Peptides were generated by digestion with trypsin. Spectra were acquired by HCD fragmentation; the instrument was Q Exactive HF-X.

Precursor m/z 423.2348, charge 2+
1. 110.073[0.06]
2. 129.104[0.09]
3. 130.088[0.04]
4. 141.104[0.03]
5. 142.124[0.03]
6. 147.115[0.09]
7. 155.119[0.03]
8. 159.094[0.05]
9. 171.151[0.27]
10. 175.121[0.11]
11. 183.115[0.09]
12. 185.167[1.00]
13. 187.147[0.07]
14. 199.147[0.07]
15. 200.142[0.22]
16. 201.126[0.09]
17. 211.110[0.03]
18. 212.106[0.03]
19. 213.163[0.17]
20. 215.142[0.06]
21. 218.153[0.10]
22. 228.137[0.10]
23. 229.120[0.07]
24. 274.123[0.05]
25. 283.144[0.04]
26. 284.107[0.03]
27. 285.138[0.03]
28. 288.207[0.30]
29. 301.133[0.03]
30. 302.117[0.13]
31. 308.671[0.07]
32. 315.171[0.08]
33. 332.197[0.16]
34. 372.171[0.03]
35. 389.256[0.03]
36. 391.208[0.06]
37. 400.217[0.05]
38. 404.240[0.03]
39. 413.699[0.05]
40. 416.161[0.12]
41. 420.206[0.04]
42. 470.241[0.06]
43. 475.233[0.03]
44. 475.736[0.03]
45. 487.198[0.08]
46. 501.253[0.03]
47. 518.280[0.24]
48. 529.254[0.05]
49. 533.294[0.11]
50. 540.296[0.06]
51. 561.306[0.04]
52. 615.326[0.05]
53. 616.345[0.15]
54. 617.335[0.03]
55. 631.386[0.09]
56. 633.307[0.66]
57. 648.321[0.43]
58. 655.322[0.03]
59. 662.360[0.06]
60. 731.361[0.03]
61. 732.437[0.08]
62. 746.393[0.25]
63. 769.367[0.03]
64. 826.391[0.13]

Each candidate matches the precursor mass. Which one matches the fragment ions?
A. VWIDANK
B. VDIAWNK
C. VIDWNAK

C, which is VIDWNAK.

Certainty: confident, 99%
Annotation: 147.115 [y1], 218.153 [y2], 332.197 [y3], 518.280 [y4], 633.307 [y5], 746.393 [y6], 213.163 [b2], 129.104 [y1-H2O], 130.088 [y1-NH3], 200.142 [y2-H2O], 201.126 [y2-NH3], 315.171 [y3-NH3], 501.253 [y4-NH3], 185.167 [a2], 229.120 [int(ID)], 274.123 [int(DW-CO)], 301.133 [int(WN)], 302.117 [int(DW)], 372.171 [int(WNA)], 416.161 [int(DWN)], 487.198 [int(DWNA)], 159.094 [imm(W)]